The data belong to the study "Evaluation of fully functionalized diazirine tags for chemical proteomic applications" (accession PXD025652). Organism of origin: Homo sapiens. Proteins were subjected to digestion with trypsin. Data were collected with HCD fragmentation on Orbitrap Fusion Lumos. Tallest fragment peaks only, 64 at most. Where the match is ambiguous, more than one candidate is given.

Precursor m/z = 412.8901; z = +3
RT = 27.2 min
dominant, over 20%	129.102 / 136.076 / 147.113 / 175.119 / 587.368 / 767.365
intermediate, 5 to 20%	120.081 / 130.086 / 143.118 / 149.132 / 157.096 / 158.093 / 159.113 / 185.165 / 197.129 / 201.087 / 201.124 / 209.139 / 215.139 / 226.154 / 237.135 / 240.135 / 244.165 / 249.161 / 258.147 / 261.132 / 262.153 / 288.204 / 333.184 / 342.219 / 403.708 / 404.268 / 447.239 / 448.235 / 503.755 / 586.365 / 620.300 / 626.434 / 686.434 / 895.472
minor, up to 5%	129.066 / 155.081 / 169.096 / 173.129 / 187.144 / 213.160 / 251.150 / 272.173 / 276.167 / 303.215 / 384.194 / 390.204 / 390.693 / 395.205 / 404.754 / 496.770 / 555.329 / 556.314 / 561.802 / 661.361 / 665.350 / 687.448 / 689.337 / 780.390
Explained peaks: 175.119 = y1; 276.167 = y2; 390.204 = y3; 620.300 = y5; 767.365 = y6; 384.194 = y6++; 895.472 = y7; 448.235 = y7++; 213.160 = b2; 158.093 = y1-NH3; 503.755 = y8-H2O++; 185.165 = a2; 120.081 = Imm-F
Possible identities:
- VIEKFTENTR (confidence 99%)
Formula: C54H89N15O18; Precursor error: -2.0 ppm; Explained intensity: 25%; Protein match: Replication factor C subunit 5 (RFC5, P40937); Taxon: Homo sapiens; Neutral mass: 1235.648 Da; Order not fixed by the main ion series: V1-I2, T6-E7